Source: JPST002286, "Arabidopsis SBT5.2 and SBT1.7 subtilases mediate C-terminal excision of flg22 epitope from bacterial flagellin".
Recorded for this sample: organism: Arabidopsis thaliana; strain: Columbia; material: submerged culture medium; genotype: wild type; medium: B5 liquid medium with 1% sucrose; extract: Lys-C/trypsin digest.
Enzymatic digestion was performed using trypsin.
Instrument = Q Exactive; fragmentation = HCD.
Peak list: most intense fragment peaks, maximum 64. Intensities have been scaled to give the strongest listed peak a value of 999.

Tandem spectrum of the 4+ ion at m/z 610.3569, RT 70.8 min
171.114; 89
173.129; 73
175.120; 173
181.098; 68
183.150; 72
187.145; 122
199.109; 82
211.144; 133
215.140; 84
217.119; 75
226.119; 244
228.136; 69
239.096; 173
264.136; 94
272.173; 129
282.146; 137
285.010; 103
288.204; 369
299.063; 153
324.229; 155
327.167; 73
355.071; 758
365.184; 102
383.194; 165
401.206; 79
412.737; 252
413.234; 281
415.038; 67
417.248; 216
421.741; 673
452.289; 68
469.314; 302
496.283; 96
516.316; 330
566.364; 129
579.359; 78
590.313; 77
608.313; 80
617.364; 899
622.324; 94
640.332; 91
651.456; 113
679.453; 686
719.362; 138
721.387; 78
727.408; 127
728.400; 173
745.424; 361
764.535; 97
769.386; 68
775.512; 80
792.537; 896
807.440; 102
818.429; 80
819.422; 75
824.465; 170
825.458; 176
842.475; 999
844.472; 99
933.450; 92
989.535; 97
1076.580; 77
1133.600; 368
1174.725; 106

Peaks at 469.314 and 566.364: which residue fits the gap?
Taking the difference yields 97.050, in agreement with proline (P), residue mass 97.053.

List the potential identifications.
KLNLPILPTTTIGSFPQTVELR (0.99)

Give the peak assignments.
int. IG at 171.114, y1 at 175.120, int. PT-H2O at 181.098, int. LP-CO at 183.150, int. TI-CO at 187.145, int. PT at 199.109, int. LP at 211.144, int. TI at 215.140, int. PQ at 226.119, int. LN at 228.136, y2 at 288.204, int. LPI at 324.229, int. PQT at 327.167, int. PTTT at 401.206, y7-H2O++ at 412.737, y3 at 417.248, y7++ at 421.741, b4-NH3 at 452.289, b4 at 469.314, y4 at 516.316, b5 at 566.364, y5 at 617.364, a6 at 651.456, b6 at 679.453, y6-H2O at 727.408, y6-NH3 at 728.400, y6 at 745.424, b7-NH3 at 775.512, b7 at 792.537, y7-H2O at 824.465, y7 at 842.475, y9 at 1076.580, y10 at 1133.600, b11-H2O at 1174.725

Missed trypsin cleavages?
1, namely after K1.